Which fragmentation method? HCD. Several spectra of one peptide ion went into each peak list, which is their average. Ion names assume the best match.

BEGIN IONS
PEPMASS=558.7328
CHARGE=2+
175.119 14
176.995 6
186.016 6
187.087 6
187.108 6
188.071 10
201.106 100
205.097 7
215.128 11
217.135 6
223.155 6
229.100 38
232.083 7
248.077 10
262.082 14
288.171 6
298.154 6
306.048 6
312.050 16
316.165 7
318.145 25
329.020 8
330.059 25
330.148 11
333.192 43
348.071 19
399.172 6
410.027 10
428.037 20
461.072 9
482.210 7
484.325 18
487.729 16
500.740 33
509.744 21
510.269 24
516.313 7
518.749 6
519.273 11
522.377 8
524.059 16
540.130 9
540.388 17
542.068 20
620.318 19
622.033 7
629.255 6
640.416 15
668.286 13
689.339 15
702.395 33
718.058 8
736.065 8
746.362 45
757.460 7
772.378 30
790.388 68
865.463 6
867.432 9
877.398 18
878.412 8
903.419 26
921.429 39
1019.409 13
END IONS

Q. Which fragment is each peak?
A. a_2 (201.106); y_6-H3PO4 (790.388); y_2 (333.192); y_7-H3PO4 (921.429); b_2 (229.100); p-H3PO4^2 (509.744); y_4 (620.318); y_5-H3PO4 (689.339); y_7 (1019.409); y_3 (519.273); b_3 (330.148); y_2-NH3 (316.165); b_4-H3PO4 (399.172)

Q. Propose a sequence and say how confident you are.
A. PMTS(ph)TWWK [95%]

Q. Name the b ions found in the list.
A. b2 and b3.